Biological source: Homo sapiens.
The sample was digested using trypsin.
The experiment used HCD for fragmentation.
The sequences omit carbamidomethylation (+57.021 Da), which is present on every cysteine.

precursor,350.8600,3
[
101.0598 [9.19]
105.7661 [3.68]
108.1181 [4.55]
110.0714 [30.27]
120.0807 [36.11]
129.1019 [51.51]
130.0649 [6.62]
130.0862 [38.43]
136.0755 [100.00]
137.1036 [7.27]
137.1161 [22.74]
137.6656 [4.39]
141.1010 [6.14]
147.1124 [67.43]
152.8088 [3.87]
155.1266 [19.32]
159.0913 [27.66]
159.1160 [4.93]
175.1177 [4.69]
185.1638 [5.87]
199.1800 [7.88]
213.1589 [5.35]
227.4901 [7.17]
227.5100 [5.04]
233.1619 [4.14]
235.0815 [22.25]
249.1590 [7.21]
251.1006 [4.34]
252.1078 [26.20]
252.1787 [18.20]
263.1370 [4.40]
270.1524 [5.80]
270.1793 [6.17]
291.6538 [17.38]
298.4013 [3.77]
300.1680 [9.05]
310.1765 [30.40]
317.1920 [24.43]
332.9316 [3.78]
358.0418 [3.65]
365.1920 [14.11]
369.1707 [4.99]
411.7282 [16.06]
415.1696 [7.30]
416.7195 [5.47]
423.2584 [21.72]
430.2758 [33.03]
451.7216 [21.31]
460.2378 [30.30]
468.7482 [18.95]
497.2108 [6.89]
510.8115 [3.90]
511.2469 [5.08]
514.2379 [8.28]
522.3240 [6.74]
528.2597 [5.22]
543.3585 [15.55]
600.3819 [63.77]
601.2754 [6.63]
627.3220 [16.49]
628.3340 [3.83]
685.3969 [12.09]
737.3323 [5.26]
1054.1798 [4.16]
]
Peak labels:
  110.07 imm H
  129.10 y1-H2O
  130.09 y1-NH3
  136.08 imm Y
  147.11 y1
  185.16 VL-CO internal
  213.16 VL internal
  252.11 NH internal
  263.14 YV internal
  310.18 y2
  365.19 b3
  411.73 y6^2
  415.17 NHY internal
  423.26 y3
  460.24 y7-NH3^2
  468.75 y7^2
  514.24 NHYV internal
  522.32 y4
  528.26 b4
  627.32 b5
  685.40 y5
ID: LNHYVLYK at M+1 90%
PTMs: none
Chemical formula: C51H76N12O12
Bonds covered: 7 of 7
From protein: 26S proteasome non-ATPase regulatory subunit 3 (PSMD3, O43242)
Position in protein: 108-115
Species: Homo sapiens
Order taken from the database: none